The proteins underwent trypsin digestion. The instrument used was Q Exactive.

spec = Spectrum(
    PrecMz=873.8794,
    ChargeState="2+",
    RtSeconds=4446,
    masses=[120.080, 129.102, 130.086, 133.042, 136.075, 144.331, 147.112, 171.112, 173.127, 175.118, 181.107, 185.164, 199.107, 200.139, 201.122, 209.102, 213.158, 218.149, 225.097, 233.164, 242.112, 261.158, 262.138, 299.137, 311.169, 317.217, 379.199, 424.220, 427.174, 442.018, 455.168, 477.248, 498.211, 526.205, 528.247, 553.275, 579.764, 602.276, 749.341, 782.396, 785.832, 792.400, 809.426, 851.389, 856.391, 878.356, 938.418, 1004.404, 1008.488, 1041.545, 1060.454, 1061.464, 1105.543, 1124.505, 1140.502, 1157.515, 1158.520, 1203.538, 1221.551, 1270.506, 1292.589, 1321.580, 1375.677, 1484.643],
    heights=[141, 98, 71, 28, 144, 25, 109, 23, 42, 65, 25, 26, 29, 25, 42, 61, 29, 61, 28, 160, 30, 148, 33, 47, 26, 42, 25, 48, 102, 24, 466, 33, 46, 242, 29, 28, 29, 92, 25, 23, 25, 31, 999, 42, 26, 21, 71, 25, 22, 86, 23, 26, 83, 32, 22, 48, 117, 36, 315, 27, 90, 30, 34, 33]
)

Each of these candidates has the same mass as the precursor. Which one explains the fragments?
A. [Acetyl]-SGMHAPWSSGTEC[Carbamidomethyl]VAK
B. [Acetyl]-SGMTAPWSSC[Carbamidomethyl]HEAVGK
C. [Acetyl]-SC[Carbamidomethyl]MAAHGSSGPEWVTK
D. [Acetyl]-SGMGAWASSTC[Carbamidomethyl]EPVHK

Best fit: A

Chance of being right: 99%
Fragment ions:
mz,ion
129.102,y1-H2O
130.086,y1-NH3
133.042,imm C(cam)
147.112,y1
200.139,y2-H2O
201.122,y2-NH3
218.149,y2
317.217,y3
427.174,a4
455.168,b4
477.248,y4
498.211,a5
526.205,b5
602.276,y11-H2O++
851.389,y8
878.356,b8-H2O
938.418,y9
1124.505,y10
1203.538,y11-H2O
1221.551,y11
1270.506,b12
1292.589,y12